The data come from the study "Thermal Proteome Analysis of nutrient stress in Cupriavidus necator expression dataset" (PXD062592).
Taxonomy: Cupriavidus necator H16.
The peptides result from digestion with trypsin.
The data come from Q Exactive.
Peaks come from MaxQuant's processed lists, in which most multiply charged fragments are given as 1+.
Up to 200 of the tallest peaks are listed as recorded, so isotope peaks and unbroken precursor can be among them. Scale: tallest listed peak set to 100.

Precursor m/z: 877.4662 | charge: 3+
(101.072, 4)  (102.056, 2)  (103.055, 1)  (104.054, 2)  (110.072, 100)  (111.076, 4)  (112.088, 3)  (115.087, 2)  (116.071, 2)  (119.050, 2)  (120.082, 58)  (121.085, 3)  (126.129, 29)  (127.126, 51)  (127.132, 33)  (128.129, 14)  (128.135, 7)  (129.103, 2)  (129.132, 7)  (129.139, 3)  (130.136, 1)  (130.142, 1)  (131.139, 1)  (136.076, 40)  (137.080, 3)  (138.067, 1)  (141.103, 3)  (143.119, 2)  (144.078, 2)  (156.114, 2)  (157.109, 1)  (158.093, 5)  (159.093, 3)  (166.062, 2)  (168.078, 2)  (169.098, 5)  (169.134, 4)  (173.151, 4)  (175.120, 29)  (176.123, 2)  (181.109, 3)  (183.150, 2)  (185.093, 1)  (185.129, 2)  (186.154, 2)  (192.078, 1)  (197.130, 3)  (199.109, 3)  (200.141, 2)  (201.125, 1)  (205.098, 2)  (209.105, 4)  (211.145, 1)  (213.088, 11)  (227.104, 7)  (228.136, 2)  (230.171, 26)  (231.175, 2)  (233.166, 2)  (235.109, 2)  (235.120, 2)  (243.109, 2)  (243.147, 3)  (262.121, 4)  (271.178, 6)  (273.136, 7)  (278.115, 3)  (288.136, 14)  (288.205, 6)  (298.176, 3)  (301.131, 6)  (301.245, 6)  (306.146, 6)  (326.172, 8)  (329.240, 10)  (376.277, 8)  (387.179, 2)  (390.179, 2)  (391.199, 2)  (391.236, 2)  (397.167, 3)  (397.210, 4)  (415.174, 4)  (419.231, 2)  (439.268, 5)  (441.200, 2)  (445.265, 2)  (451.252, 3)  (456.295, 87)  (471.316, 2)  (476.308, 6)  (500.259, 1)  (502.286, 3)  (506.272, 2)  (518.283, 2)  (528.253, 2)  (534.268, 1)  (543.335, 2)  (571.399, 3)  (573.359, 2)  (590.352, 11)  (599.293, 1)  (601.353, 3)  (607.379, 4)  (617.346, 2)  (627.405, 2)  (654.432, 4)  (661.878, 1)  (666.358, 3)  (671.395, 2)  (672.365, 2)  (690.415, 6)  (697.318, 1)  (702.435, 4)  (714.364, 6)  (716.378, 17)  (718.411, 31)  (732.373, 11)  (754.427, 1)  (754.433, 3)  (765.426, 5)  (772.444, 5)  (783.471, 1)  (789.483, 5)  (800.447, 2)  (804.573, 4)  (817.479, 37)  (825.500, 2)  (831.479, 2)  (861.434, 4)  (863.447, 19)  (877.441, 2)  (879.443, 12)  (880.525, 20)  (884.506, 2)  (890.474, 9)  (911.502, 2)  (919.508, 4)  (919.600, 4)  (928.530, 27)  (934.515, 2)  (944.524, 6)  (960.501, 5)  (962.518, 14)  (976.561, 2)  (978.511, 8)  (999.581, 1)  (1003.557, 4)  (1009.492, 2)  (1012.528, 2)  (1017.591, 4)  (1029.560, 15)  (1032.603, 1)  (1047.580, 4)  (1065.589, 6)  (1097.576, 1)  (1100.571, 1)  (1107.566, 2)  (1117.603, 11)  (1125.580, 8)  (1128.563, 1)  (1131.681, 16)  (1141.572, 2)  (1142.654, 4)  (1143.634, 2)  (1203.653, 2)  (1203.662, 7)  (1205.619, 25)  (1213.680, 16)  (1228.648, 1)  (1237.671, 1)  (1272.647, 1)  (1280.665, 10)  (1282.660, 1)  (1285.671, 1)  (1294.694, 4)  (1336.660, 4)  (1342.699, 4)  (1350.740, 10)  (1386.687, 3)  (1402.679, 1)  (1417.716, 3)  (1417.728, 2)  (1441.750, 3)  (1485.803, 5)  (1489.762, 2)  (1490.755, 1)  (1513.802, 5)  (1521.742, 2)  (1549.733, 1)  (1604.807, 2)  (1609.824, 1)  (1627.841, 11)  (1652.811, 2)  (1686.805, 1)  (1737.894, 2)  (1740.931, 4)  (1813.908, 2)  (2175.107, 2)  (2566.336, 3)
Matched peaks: 175.120: y1; 288.205: y2; 456.295: y4; 672.365: y6; 890.474: y8; 1003.557: y9; 502.286: y9++; 1117.603: y10; 1280.665: y11; 1417.716: y12; 329.240: b1; 476.308: b2; 590.352: b3; 718.411: b4; 817.479: b5; 1029.560: b7; 1142.654: b8; 1213.680: b9; 1350.740: b10; 1513.802: b11; 1627.841: b12; 1740.931: b13; 2175.107: b17; 1228.648: b20++; 157.109: y1-H2O; 158.093: y1-NH3; 271.178: y2-NH3; 439.268: y4-NH3; 1100.571: y10-NH3; 800.447: b5-NH3; 1012.528: b7-NH3; 1609.824: b12-H2O; 301.245: a1; 690.415: a4; 789.483: a5; 1485.803: a11; 141.103: internal-PA-CO; 169.098: internal-PA; 169.134: internal-VP-CO; 181.109: internal-AH-CO; 185.093: internal-PD-CO; 185.129: internal-LA; 197.130: internal-VP; 200.141: internal-QV-CO; 209.105: internal-AH; 213.088: internal-PD; 228.136: internal-QV; 243.109: internal-NQ; 262.121: internal-FN; 273.136: internal-HY-CO; 278.115: internal-YN; 301.131: internal-HY; 326.172: internal-PDL; 390.179: internal-FNQ; 391.199: internal-YNL; 397.210: internal-PDLA; 415.174: internal-HYN; 534.268: internal-PDLAH; 101.072: Imm-Q; 110.072: Imm-H; 112.088: Imm-R-NH3; 120.082: Imm-F; 136.076: Imm-Y; 230.171: whole tag; 126.129: reporter ion; 127.126: reporter ion; 127.132: reporter ion; 128.129: reporter ion; 128.135: reporter ion; 129.132: reporter ion; 129.139: reporter ion; 130.136: reporter ion; 130.142: reporter ion; 131.139: reporter ion; 111.076: Imm-H M+1; 121.085: Imm-F M+1; 137.080: Imm-Y M+1; 176.123: y1 M+1; 231.175: whole tag M+1
Suggested sequence: [TMT6plex]-VFNQVPDLAHYNLFATDPALR [0.99]
Mods: a TMT 6/10/11-plex tag on the N-terminus
Chemical formula: C119[13C]4H185N30[15N]O33
Backbone bonds with an ion: 16 of 20
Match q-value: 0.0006
Precursor neutral mass: 2629.377 Da